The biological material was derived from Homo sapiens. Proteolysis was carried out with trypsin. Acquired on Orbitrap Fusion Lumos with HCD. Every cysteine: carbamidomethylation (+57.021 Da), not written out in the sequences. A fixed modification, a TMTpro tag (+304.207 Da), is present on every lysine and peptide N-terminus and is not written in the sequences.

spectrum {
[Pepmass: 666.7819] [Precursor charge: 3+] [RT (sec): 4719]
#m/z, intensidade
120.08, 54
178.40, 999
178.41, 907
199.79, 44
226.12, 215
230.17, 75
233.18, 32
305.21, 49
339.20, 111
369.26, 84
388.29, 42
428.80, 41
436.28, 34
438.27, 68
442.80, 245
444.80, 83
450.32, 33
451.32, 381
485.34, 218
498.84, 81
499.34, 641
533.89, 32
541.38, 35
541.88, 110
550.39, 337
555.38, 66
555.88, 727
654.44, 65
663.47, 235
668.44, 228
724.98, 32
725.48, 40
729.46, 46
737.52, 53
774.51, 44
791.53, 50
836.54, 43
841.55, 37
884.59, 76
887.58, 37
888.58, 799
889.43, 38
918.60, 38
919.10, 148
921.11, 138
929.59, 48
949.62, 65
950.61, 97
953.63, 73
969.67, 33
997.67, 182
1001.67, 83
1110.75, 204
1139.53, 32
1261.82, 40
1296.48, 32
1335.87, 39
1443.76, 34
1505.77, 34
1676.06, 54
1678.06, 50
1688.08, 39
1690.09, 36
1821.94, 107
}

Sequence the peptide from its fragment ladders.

With a charge of 3+, the precursor at m/z 666.7819 amounts to 1997.324 Da as a neutral molecule.

Beginning at water plus a proton (19.018), read the y ions from the C-terminus:
y1 451.32: +432.30 = K(+304.21)
y2 550.39: +99.07 = V
y3 663.47: +113.08 = L/I
y4 791.53: +128.06 = Q
y5 888.58: +97.05 = P
y6 1001.67: +113.09 = L/I
y8 1261.82: +260.15 = tentatively F + L/I, order unknown
Delta (MH+ - last y): 736.51 = K(+304.21) with the terminal +304.21

The b ions, taken from the N-terminus, build up from a proton (1.007):
b1 737.52: +736.51 = K(+304.21) with the terminal +304.21
b2 884.59: +147.07 = F
b3 997.67: +113.08 = L/I
b4 1110.75: +113.08 = L/I
b6 1335.87: +225.12 = tentatively P + Q, order unknown
Last b -> MH+ - H2O (whole peptide): 644.45 = an unresolved gap

The peptide assignment is KFIIPQIVK, for which the calculated mass is 1997.322 Da. Caveat: nothing in these steps tells L from I.

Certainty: 0.99
Peak annotations: imm F 120.08; internal-PQ 226.12; whole tag 305.21; internal-IPQ 339.20; b1^2+ 369.26; y5-NH3^2+ 436.28; internal-PQIV 438.27; b2^2+ 442.80; y5^2+ 444.80; y1 451.32; b3^2+ 499.34; y2 550.39; b4^2+ 555.88; y3 663.47; b6^2+ 668.44; b7^2+ 724.98; b7^2+ isotope 725.48; b1 737.52; b8^2+ 774.51; y4 791.53; b2 884.59; y5 888.58; a3 969.67; b3 997.67; y6 1001.67; b4 1110.75; y8 1261.82; b6 1335.87